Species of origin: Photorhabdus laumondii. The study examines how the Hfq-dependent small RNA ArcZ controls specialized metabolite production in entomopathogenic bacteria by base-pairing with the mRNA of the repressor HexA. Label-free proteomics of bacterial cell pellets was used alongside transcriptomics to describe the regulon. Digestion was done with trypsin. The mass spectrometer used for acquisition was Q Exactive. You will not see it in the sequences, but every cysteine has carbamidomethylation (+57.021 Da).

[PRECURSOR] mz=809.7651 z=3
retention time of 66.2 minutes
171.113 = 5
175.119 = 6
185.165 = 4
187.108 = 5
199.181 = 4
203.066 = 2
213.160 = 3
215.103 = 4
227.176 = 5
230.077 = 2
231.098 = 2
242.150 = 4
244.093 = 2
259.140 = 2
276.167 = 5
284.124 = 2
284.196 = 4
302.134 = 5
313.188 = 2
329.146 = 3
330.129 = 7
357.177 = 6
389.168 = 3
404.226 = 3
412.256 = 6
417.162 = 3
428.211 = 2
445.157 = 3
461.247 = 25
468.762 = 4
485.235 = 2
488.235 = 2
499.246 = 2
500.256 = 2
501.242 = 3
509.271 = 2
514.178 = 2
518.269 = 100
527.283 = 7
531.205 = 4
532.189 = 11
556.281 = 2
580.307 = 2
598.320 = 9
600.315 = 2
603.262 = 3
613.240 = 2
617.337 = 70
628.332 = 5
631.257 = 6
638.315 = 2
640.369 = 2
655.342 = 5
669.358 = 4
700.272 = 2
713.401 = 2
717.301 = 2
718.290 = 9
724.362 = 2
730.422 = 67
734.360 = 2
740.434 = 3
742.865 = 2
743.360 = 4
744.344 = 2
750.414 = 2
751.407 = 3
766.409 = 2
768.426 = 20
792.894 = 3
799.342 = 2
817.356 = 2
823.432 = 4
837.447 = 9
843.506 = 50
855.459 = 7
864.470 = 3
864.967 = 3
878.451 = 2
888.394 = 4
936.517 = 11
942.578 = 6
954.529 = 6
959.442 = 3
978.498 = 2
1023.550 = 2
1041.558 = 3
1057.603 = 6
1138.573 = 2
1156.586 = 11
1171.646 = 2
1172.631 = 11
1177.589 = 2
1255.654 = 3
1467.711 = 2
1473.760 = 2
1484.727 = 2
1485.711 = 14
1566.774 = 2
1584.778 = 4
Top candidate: VALQDAGLSVSDVN[Deamidated]DVILVGGQTR
Estimated confidence: 99%
Modifications: deamidation on N14 | Chemical formula: C103H175N29O38 | Explained intensity: 83% | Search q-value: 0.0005 | Protein's organism: Photorhabdus laumondii | Precursor neutral mass: 2426.273 Da
Peak annotations: 171.113 = b(2); 175.119 = y(1); 185.165 = VI-28 internal; 187.108 = SV internal; 199.181 = IL-28 internal; 203.066 = SD internal; 213.160 = VI internal; 215.103 = DV internal; 227.176 = IL internal; 242.150 = LQ internal; 244.093 = QD internal; 259.140 = y(2)-17; 276.167 = y(2); 284.124 = VSD-18 internal; 284.196 = b(3); 302.134 = VSD internal; 313.188 = ALQ internal; 330.129 = DVN[Deamidated] internal; 357.177 = LQD internal; 389.168 = SVSD internal; 404.226 = y(3); 412.256 = b(4); 417.162 = SDVN[Deamidated] internal; 428.211 = ALQD internal; 445.157 = DVN[Deamidated]D internal; 461.247 = y(4); 500.256 = y(5)-18; 501.242 = y(5)-17; 509.271 = b(5)-18; 518.269 = y(5); 527.283 = b(5); 580.307 = b(6)-18; 598.320 = b(6); 600.315 = y(6)-17; 617.337 = y(6); 638.315 = b(7)-17; 655.342 = b(7); 713.401 = y(7)-17; 730.422 = y(7); 740.434 = a(8); 750.414 = b(8)-18; 768.426 = b(8); 837.447 = b(9)-18; 843.506 = y(8); 855.459 = b(9); 936.517 = b(10)-18; 942.578 = y(9); 954.529 = b(10); 1023.550 = b(11)-18; 1041.558 = b(11); 1057.603 = y(10); 1138.573 = b(12)-18; 1156.586 = b(12); 1172.631 = y(11); 1255.654 = b(13); 1467.711 = b(15)-18; 1473.760 = y(14); 1485.711 = b(15); 1566.774 = b(16)-18; 1584.778 = b(16)